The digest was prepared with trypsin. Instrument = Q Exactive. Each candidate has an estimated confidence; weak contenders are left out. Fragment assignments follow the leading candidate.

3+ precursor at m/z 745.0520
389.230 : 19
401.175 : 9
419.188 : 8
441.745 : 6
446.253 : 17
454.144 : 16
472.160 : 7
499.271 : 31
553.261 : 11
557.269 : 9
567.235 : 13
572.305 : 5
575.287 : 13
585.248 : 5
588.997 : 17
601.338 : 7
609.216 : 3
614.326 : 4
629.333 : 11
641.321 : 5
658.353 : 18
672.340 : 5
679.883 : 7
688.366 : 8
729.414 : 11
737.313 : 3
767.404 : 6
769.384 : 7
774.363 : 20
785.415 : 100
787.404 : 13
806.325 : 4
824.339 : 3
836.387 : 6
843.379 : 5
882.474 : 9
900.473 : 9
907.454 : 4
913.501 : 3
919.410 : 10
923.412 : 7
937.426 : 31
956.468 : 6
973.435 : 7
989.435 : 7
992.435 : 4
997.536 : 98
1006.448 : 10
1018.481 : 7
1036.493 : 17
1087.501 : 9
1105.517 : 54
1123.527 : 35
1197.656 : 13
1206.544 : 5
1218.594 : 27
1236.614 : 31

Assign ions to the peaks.
y8-H2O++ at 441.745, y9++ at 499.271, b10-H2O++ at 553.261, b5+ at 572.305, y5+ at 601.338, b6-H2O+ at 641.321, y6+ at 658.353, y7-H2O+ at 769.384, b7+ at 774.363, y7+ at 787.404, y8-H2O+ at 882.474, y8+ at 900.473, b8-H2O+ at 919.410, b8+ at 937.426, y9+ at 997.536, b9-H2O+ at 1018.481, b9+ at 1036.493, b10-H2O+ at 1105.517, b10+ at 1123.527, y11+ at 1197.656, b11-H2O+ at 1218.594, b11+ at 1236.614

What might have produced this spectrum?
1) LSKDQSDYVSIPIEGPYKPP, 99%